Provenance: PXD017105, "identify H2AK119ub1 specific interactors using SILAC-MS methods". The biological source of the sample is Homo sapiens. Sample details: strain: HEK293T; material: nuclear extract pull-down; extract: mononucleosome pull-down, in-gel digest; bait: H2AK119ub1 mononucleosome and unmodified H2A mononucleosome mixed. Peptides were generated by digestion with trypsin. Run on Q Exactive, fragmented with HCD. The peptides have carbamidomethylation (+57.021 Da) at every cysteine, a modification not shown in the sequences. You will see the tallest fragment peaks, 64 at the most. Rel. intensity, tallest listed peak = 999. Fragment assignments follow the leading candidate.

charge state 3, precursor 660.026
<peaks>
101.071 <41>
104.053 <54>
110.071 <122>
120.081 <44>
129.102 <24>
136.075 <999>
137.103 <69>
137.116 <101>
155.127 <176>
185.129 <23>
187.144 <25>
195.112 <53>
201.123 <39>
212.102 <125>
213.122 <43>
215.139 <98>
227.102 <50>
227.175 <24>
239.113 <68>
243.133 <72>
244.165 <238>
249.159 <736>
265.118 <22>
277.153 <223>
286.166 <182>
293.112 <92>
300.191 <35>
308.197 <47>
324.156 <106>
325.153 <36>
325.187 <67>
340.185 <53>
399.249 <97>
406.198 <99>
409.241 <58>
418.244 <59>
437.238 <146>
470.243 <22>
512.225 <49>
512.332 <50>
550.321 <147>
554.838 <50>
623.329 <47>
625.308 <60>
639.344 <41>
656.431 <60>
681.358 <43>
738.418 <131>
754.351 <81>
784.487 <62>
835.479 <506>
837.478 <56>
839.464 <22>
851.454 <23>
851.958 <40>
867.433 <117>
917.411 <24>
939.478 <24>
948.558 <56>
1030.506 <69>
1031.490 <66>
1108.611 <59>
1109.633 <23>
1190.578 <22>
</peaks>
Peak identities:
104.053	imm M
110.071	imm H
136.075	imm Y
137.116	y1-H2O
155.127	y1
187.144	internal LT-CO
195.112	internal PP
215.139	internal LT
227.102	internal PE
227.175	internal LL
239.113	internal TH
243.133	internal EL
249.159	a2
265.118	internal YE-CO
277.153	b2
286.166	y2
293.112	internal YE
308.197	internal IPP
324.156	internal PPE
340.185	internal PEI
399.249	y3
406.198	b3
409.241	y7-H2O(2+)
418.244	y7(2+)
437.238	internal IPPE
512.225	internal LTHC
512.332	y4
550.321	internal PPEII
623.329	y10(2+)
681.358	internal PPEIIM
738.418	y6
835.479	y7
851.454	y14(2+)
851.958	y14(2+) M+1
948.558	y8
1030.506	b8
1108.611	y9
Top candidate: LYELLTHCIPPEIIMK[+8.0142] [99%]
Calculated monoisotopic mass: 1977.0559 Da
Cleavages seen: 11 of 15
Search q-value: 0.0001